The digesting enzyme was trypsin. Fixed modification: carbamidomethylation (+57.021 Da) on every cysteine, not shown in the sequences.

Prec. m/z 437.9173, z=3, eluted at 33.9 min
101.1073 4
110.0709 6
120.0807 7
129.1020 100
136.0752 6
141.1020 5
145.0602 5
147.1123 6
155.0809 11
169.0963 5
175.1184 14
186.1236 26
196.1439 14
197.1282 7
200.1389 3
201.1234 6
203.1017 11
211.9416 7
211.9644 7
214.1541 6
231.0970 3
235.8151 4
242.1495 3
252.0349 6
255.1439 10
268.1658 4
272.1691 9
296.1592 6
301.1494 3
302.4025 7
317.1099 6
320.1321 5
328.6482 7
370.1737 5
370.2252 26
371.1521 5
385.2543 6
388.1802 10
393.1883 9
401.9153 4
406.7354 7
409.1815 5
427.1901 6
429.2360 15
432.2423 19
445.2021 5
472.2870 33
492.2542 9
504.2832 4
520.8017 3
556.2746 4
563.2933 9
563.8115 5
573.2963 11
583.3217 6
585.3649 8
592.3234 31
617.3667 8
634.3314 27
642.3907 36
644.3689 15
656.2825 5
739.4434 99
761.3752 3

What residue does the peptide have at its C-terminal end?
The residue is arginine (R).

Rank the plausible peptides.
KGSDGKPGLSLPR
Probability correct: 0.99
Runners-up: none

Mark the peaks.
175.1184: y1, 272.1691: y2, 385.2543: y3, 472.2870: y4, 585.3649: y5, 642.3907: y6, 739.4434: y7, 370.2252: y7++, 563.8115: y11++, 592.3234: y12++, 186.1236: b2, 388.1802: b4, 445.2021: b5, 573.2963: b6, 583.3217: y12-H2O++, 169.0963: b2-NH3, 255.1439: b3-H2O, 370.1737: b4-H2O, 371.1521: b4-NH3, 427.1901: b5-H2O, 556.2746: b6-NH3, 101.1073: a1, 432.2423: precursor-NH3+++, 145.0602: internal GS, 155.0809: internal PG, 201.1234: internal LS, 268.1658: internal PGL, 301.1494: internal DGK, 317.1099: internal GSDG
Looks chimeric with: QIAAVMSR (2+), giving 242.1495: b2, 393.1883: y3, 492.2542: y4, 563.2933: y5, 634.3314: y6